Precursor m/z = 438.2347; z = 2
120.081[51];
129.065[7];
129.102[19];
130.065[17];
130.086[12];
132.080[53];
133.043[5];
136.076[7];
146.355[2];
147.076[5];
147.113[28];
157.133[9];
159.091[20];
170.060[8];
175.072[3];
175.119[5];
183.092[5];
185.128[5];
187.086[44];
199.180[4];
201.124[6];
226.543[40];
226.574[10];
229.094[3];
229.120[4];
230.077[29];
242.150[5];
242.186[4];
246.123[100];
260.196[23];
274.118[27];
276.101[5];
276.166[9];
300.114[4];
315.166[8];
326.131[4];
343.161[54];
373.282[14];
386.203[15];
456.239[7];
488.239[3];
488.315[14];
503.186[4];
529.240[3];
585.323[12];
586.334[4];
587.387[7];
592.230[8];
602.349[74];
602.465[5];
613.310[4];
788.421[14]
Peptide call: SWNDLLK
Probability: 0.99
PTMs: none
Calculated mass: 874.4549 Da
Bonds covered: 5 of 6
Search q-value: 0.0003
From protein: ABC transporter substrate-binding protein (CBS1_08840, A0AAE5XCU7)
Location: 142-148
Protein's organism: Fervidobacterium changbaicum
Order taken from the database: N3-D4
Fragment matches:
a2: 246.123
y5: 602.349
int(NDL): 343.161
int(ND): 230.077
y1: 147.113
b2: 274.118
y2: 260.196
imm(W): 159.091
y1-H2O: 129.102
y6-NH3²⁺: 386.203
y3: 373.282
y6: 788.421
y1-NH3: 130.086
y5-NH3: 585.323
int(DL-CO): 201.124
y2-H2O: 242.186
b4: 503.186
int(DL): 229.120
int(WNDL): 529.240

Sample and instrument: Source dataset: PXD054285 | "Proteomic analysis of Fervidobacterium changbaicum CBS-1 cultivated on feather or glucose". The sample under study is from Fervidobacterium changbaicum. Sample details: strain: CBS-1; genome: CP026721. The protease here was trypsin. Acquisition was done on Orbitrap Exploris 480.